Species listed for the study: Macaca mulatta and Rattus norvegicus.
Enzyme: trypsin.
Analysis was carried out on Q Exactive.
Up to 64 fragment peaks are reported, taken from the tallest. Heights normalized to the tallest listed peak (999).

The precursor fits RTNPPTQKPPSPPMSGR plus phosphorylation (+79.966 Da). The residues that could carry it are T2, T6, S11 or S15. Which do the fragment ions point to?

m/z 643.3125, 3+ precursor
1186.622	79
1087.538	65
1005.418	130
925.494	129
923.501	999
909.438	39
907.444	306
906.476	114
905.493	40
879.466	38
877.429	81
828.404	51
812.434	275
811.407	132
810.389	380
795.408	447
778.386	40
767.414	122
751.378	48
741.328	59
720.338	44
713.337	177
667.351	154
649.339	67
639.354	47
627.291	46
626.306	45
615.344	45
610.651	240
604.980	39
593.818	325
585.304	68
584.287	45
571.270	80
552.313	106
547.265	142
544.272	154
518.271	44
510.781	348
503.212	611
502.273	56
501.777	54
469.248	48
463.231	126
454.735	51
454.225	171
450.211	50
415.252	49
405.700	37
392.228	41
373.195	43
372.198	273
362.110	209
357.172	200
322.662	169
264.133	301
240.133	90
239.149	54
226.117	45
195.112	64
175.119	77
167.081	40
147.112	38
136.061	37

The residue carrying it is S11: RTNPPTQKPPS[Phospho]PPMSGR. What is seen for y6++ at 322.662, y4 at 450.211 and y5 at 547.265 fits S11 and does not fit S15. There is a fit between y9++ at 503.212, b7 at 795.408 and b8 at 923.501 and S11, and none between y9++ at 503.212, b7 at 795.408 and b8 at 923.501 and T6. Take y9++ at 503.212, b7 at 795.408 and b8 at 923.501: this evidence fits S11 and not T2.

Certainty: 0.99
Peak identities: y1 at 175.119 | int. PP at 195.112 | y6++ at 322.662 | y7-H3PO4++ at 357.172 | int. PPS[Phospho] at 362.110 | b3 at 372.198 | y8-H3PO4++ at 405.700 | y4 at 450.211 | y9-H3PO4++ at 454.225 | b4 at 469.248 | b9-H2O++ at 501.777 | b9-NH3++ at 502.273 | y9++ at 503.212 | b9++ at 510.781 | y10-H3PO4++ at 518.271 | y5 at 547.265 | int. PPTQK at 552.313 | b11-H3PO4++ at 593.818 | parent-H3PO4+++ at 610.651 | y6-H2O at 626.306 | y6-NH3 at 627.291 | a6 at 639.354 | b6-H2O at 649.339 | b6 at 667.351 | y7-H3PO4 at 713.337 | a7 at 767.414 | b7-NH3 at 778.386 | b7 at 795.408 | y8-H3PO4 at 810.389 | b8-H2O at 905.493 | b8-NH3 at 906.476 | y9-H3PO4 at 907.444 | b8 at 923.501 | y9 at 1005.418 | b11-H3PO4 at 1186.622